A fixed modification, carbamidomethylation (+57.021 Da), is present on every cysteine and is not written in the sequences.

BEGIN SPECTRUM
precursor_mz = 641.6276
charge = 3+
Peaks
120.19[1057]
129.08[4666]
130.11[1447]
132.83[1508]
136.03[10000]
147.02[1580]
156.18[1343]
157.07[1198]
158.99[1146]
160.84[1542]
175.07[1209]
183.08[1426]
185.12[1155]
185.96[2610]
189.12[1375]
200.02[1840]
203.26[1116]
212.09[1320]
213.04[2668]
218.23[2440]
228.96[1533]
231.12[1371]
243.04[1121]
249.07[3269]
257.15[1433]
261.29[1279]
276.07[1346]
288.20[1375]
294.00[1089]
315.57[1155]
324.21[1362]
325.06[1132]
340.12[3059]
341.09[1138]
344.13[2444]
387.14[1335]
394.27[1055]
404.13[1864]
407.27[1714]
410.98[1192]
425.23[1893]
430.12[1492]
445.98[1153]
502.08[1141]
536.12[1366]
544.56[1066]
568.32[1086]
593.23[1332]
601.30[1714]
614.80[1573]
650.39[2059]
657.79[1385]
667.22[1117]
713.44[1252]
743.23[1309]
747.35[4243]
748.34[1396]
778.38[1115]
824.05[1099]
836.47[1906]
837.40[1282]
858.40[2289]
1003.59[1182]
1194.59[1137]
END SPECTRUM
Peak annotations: {"147.02": "y1", "218.23": "y2", "404.13": "y3", "747.35": "y6", "1003.59": "y9", "743.23": "y15(2+)", "189.12": "b2", "536.12": "b5", "593.23": "b6", "778.38": "b8", "425.23": "b9(2+)", "129.08": "y1-H2O", "858.40": "y7-NH3", "324.21": "a3", "650.39": "y5 or b7", "136.03": "imm Y", "158.99": "imm W", "748.34": "y6 iso1"}
Peptide matches:
1. TSYSPGGQAAGAQPDMWAK (near certain, 99%)
Modified residues: none | Chemical formula: C83H123N23O28S | Matched intensity: 39% | Cleavages seen: 11 of 18 | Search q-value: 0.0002 | From protein: Prickle planar cell polarity protein 2 (Prickle2, A0ABK0LLG8) | Residues: 426-444 | Residues whose order the peaks leave open: T1-S2, Y3-S4, G7-Q8, G11-Q13, P14-M16

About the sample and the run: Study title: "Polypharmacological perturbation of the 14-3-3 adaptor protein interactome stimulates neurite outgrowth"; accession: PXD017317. organism=Rattus norvegicus. Sample details: material: cortical neuron lysate; time: 7 days in vitro; extract: GST-14-3-3 epsilon pull-down. enzyme=trypsin. MS instrument: Orbitrap Fusion. Expect fragment mass errors of up to 0.5 m/z.